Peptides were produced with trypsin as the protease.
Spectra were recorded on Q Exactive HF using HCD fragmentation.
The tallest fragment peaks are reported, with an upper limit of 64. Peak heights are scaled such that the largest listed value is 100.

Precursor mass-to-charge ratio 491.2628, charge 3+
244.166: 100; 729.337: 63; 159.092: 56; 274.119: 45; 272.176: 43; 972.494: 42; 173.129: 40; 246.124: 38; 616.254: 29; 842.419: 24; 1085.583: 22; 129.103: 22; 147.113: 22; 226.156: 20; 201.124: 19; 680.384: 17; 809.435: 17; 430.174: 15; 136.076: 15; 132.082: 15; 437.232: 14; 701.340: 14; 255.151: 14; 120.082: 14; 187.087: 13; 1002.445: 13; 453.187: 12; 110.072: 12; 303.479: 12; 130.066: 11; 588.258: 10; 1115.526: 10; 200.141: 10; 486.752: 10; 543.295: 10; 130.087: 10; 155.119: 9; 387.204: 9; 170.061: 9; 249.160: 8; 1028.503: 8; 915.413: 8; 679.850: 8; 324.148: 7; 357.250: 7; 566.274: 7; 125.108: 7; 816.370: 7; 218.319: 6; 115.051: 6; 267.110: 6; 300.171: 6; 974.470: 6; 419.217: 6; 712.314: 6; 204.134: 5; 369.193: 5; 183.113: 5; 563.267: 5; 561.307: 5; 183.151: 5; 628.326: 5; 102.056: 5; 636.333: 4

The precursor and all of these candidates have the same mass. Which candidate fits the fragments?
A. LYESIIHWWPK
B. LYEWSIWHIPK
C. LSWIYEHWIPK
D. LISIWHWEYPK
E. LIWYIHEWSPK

C fits best. Looking at matched b and y ions, we get 3 for A, 6 for B, 14 for C, 3 for D and 3 for E.

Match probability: 99%
Explained peaks: {"y1": 147.11, "y2": 244.17, "y3": 357.25, "y5": 680.38, "y6": 809.44, "y7": 972.49, "y7^2+": 486.75, "y8": 1085.58, "y8^2+": 543.30, "y9^2+": 636.33, "y10^2+": 679.85, "b2": 201.12, "b3": 387.20, "b8": 1115.53, "y1-H2O": 129.10, "y1-NH3": 130.09, "y2-H2O": 226.16, "b2-H2O": 183.11, "b3-H2O": 369.19, "a2": 173.13, "int(SW-CO)": 246.12, "int(EH)": 267.11, "int(WI-CO)": 272.18, "int(SW)": 274.12, "int(WI)": 300.17, "int(HW)": 324.15, "int(YEH)": 430.17, "int(HWI)": 437.23, "int(EHW)": 453.19, "int(EHWI)": 566.27, "int(YEHW)": 616.25, "E immonium": 102.06, "H immonium": 110.07, "Y immonium": 136.08, "W immonium": 159.09}